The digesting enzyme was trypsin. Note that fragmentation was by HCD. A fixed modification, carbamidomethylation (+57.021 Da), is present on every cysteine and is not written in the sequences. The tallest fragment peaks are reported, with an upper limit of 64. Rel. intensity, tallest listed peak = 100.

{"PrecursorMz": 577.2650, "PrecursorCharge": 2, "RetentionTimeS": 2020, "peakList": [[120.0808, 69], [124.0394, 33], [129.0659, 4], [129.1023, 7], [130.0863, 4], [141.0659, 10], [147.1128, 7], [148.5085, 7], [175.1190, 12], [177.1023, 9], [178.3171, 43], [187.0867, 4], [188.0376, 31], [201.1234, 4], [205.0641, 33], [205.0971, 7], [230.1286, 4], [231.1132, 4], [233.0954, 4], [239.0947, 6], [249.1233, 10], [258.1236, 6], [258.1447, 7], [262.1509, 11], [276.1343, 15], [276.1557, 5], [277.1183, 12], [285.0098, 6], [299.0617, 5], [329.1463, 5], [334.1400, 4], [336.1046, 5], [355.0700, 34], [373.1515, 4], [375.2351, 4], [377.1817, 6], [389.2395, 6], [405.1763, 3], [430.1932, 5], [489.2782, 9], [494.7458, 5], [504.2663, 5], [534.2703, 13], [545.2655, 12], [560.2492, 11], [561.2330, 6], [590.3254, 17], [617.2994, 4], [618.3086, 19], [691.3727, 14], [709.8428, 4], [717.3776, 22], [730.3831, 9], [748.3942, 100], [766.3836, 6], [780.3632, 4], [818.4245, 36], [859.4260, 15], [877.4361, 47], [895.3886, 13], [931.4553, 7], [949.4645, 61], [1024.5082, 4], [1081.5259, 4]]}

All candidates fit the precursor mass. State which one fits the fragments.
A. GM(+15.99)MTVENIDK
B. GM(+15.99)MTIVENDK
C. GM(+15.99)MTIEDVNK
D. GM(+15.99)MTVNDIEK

D, i.e. GM(+15.99)MTVNDIEK. Number of matched b and y ions: 7 for A, 6 for B, 6 for C and 10 for D.

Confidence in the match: 99%
Assigned peaks: y1+ 147.1128, y2+ 276.1557, y3+ 389.2395, y4+ 504.2663, y5+ 618.3086, y6+ 717.3776, y7+ 818.4245, y8+ 949.4645, b2+ 205.0641, b3+ 336.1046, y1-H2O+ 129.1023, y1-NH3+ 130.0863, y2-H2O+ 258.1447, y8-H2O+ 931.4553, b2-CH4SO+ 141.0659, b4-CH4SO+ 373.1515, prec-CH4SO++ 545.2655, int(VND) 329.1463, int(TVND) 430.1932
Probably co-isolated: AGFEGTTNISR [z=2] - b2+ 129.0659, y1+ 175.1190, y2+ 262.1509, b3+ 276.1343, y3+ 375.2351, b4+ 405.1763, y4+ 489.2782, y5+ 590.3254, y6+ 691.3727, y7+ 748.3942, y8+ 877.4361, y9+ 1024.5082, y10+ 1081.5259